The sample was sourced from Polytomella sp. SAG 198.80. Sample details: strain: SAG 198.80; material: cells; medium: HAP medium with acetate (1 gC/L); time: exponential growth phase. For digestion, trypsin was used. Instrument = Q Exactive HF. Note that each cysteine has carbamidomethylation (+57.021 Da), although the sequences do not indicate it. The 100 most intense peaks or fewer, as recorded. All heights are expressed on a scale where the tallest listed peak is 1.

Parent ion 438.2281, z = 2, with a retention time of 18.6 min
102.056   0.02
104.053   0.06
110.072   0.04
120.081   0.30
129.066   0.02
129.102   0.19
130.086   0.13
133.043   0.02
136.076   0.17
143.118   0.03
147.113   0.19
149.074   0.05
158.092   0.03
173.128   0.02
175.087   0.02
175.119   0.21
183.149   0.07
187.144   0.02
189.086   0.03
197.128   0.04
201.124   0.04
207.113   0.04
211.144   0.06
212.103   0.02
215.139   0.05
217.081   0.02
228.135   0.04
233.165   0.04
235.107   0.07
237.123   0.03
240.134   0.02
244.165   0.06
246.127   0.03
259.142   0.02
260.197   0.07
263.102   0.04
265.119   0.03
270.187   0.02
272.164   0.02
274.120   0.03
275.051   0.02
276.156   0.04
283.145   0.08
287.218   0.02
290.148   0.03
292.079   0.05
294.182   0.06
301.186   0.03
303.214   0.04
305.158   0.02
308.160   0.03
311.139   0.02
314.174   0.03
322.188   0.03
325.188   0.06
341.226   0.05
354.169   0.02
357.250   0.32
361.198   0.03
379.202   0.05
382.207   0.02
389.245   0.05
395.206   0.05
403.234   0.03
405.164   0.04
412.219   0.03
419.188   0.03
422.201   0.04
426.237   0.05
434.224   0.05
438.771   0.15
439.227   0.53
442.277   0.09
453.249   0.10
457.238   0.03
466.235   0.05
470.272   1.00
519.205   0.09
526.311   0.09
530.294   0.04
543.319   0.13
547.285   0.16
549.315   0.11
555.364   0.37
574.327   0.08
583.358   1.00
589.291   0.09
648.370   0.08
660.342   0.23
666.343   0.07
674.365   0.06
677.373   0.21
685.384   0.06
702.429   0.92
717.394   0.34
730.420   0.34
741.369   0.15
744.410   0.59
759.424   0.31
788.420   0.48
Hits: {"MCLNPIK": "90%"}
PTMs: only the fixed ones | Theoretical neutral mass: 874.4405 Da | Error: +1.3 ppm | Explained intensity: 15% | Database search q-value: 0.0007 | Protein match: Brix domain-containing protein (PPAR00522_LOCUS21075, A0A7S0VNY4) | Residues: 224-230 | Neutral mass: 874.442 Da | Order not shown by the fragments: none
Identified fragments:
- 104.053: imm. M
- 129.102: y1-H2O
- 130.086: y1-NH3
- 133.043: imm. C(cam)
- 147.113: y1
- 260.197: y2
- 292.079: b2
- 357.250: y3
- 405.164: b3
- 519.205: b4
- 744.410: y6